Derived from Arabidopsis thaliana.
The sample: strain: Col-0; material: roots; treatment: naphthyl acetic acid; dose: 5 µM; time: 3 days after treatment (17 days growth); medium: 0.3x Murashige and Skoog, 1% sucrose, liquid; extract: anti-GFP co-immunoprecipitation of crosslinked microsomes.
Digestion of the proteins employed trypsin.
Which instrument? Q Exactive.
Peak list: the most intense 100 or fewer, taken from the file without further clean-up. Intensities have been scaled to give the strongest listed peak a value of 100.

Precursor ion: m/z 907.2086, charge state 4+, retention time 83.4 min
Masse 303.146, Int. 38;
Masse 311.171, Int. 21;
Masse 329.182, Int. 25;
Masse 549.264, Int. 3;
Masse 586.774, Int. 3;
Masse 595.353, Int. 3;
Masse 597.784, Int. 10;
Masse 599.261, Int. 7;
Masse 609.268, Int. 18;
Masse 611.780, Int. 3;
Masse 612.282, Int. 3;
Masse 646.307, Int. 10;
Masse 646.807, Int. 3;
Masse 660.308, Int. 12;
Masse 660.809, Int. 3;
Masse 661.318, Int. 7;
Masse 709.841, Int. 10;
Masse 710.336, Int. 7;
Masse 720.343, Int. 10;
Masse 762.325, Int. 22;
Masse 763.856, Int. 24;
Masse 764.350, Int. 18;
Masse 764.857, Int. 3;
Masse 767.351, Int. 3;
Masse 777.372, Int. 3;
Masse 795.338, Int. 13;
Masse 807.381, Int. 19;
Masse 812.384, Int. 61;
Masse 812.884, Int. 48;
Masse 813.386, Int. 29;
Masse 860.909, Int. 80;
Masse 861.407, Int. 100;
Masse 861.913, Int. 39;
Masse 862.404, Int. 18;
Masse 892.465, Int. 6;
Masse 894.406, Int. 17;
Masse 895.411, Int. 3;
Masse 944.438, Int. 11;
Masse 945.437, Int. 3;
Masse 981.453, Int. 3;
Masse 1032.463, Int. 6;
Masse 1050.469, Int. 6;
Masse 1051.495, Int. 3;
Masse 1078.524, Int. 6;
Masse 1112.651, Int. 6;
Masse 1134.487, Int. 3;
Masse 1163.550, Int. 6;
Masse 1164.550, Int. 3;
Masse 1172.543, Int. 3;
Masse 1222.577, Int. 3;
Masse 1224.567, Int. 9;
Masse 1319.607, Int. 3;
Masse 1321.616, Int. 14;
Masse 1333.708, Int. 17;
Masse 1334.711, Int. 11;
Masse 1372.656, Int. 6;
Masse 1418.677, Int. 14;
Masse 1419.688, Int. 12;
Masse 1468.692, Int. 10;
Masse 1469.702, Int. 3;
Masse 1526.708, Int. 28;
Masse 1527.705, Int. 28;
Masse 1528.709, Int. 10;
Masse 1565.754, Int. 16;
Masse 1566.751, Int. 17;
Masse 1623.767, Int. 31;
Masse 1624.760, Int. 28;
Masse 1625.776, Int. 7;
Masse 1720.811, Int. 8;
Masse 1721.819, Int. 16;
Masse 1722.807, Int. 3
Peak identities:
861.407 y16^2+ isotope
860.909 y16^2+
812.384 y15^2+
812.884 y15^2+ isotope
861.913 y16^2+ 2nd isotope
303.146 y2
1623.767 y15
813.386 y15^2+ 2nd isotope
1527.705 y14 isotope
1624.760 y15 isotope
1526.708 y14
329.182 b3
763.856 y14^2+
311.171 b3-H2O
807.381 y8
609.268 internal-PTHASD
1333.708 b13
1721.819 y16 isotope
944.438 y9
1334.711 b13 isotope
1528.709 y14 2nd isotope
720.343 y7
1720.811 y16
1625.776 y15 2nd isotope
1172.543 y11
595.353 b6-NH3
549.264 internal-PPPQE
945.437 y9 isotope
586.774 y11^2+
Possible identities:
1. LNTLGLLPTHASDWVSSLPPPQEVEHSGGGFVFH (fairly high, 90%)
Mods: none; Molecular formula: C166H245N43O49; Precursor error: +1.4 ppm; Intensity explained: 68%; Backbone bonds with an ion: 10 of 33; Measured neutral mass: 3624.805 Da